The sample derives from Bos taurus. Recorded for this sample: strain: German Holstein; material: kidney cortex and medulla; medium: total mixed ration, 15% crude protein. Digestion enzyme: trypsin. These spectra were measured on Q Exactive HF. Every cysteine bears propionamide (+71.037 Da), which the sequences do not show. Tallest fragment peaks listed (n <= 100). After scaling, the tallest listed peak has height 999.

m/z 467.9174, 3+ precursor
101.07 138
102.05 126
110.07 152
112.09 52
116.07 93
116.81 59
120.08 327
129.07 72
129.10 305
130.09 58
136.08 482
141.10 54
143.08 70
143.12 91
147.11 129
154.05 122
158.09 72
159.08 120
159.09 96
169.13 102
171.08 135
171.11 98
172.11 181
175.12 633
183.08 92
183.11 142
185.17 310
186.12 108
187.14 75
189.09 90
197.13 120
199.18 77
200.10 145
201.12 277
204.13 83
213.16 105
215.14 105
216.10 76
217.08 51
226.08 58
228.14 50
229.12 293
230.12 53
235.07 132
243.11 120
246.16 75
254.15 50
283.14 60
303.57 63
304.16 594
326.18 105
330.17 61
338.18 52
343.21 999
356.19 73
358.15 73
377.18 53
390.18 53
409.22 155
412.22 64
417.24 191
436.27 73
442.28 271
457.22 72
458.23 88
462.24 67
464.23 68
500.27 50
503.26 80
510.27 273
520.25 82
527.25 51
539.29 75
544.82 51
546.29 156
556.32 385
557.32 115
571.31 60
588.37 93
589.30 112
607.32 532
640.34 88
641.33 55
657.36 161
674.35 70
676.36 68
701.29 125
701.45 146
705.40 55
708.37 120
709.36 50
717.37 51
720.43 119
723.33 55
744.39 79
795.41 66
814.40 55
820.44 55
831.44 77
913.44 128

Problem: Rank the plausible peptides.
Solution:
* LDLTGASSTNVPAR	firm

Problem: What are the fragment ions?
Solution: imm R-NH3 = 112.09 | y_1-NH3+ = 158.09 | y_3++ = 172.11 | y_1+ = 175.12 | a_2+ = 201.12 | int. GAS = 216.10 | b_2+ = 229.12 | int. TGA = 230.12 | y_2+ = 246.16 | y_3-NH3+ = 326.18 | int. DLT = 330.17 | y_3+ = 343.21 | int. TNVP = 412.22 | y_4+ = 442.28 | parent-NH3+++ = 462.24 | b_5+ = 500.27 | y_5-NH3+ = 539.29 | y_5+ = 556.32 | b_6+ = 571.31 | b_7-H2O+ = 640.34 | y_6+ = 657.36 | y_7+ = 744.39 | y_8-NH3+ = 814.40 | y_8+ = 831.44
Likely also present: INQFYGAPTAYR/3 at m/z 467.57, with b_2+ = 228.14 | y_2+ = 338.18 | b_3+ = 356.19 | y_3+ = 409.22 | b_4+ = 503.26 | y_4+ = 510.27 | y_5+ = 607.32